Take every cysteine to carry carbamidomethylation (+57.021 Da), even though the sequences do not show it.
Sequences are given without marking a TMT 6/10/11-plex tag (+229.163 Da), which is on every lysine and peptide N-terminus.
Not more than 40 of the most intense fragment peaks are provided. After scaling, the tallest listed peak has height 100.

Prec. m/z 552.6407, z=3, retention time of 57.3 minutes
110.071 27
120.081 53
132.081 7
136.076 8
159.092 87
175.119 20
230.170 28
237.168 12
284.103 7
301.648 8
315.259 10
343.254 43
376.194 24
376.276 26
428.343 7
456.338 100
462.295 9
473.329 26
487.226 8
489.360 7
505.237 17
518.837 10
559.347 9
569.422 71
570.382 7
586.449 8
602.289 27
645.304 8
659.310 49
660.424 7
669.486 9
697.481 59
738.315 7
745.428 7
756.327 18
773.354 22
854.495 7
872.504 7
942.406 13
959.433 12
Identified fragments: 159.092: imm W; 175.119: y1; 230.170: tag ion; 301.648: y5 2+; 315.259: a1; 343.254: b1; 376.194: y3; 428.343: a2; 456.338: b2; 487.226: y4-H2O; 505.237: y4; 569.422: b3; 602.289: y5; 659.310: y6; 669.486: a4; 697.481: b4; 756.327: y7-NH3; 773.354: y7; 942.406: y8-NH3; 959.433: y8
ID: LIIQWNGPESNR
P(correct): 99%
Formula: C71[13C]4H119N20[15N]O21
Calculated mass: 1654.8994 Da
Error: +0.5 ppm
Matched intensity: 71%
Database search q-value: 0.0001
Protein's organism: Mus musculus
Neutral mass: 1654.900 Da
Order not fixed by the main ion series: S10-N11

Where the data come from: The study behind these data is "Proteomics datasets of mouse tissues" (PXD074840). organism=Mus musculus. Conditions of this sample: strain: C57BL/6N; sex: male and female mixed in TMT set. Enzyme: trypsin. Instrument: Orbitrap Exploris 240 (fragmentation by HCD).